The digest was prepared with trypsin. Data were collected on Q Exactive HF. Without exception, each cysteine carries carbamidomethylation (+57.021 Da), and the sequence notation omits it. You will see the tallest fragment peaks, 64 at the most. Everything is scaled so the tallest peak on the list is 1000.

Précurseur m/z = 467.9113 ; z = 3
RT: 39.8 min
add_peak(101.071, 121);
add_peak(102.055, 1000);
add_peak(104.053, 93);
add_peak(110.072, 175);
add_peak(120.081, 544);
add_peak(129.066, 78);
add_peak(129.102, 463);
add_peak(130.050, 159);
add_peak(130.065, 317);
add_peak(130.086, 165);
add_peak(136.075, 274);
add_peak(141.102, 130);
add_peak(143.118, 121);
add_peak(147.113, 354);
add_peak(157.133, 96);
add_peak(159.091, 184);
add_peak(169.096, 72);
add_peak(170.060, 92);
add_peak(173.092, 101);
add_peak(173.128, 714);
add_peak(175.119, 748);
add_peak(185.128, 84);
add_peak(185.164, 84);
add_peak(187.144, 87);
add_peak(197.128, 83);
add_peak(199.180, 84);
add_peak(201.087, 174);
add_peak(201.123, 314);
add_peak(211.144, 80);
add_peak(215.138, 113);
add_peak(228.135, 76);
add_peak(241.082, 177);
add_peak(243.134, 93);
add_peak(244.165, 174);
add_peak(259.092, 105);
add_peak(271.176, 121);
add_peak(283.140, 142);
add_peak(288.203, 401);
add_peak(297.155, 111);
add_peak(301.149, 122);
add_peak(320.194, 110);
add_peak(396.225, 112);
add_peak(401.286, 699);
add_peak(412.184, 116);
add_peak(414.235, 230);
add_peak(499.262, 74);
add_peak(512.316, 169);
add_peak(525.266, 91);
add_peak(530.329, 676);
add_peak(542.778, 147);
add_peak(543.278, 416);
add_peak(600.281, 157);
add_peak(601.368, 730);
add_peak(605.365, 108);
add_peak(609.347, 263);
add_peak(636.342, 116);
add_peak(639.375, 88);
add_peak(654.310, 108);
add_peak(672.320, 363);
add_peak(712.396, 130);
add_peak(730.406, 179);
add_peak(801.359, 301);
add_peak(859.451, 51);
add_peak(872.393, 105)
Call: KGDIEEEAELLR
Confidence: 50%
Not ruled out: KGDLEEEAELLR [50%]
The I/L forms fit the peaks equally well.
Identified fragments (top candidate): 102.055 [immonium E]; 169.096 [b2-NH3]; 173.092 [int EA-CO]; 175.119 [y1]; 201.087 [int EA]; 215.138 [int IE-CO]; 241.082 [int EE-H2O]; 243.134 [int IE]; 259.092 [int EE]; 271.176 [y2-NH3]; 283.140 [b3-H2O]; 288.203 [y2]; 301.149 [b3]; 396.225 [b4-H2O]; 401.286 [y3]; 414.235 [b4]; 512.316 [y4-H2O]; 525.266 [b5-H2O]; 530.329 [y4]; 542.778 [y9-NH3^2]; 543.278 [b5]; 601.368 [y5]; 654.310 [b6-H2O]; 672.320 [b6]; 712.396 [y6-H2O]; 730.406 [y6]; 801.359 [b7]; 859.451 [y7]; 872.393 [b8]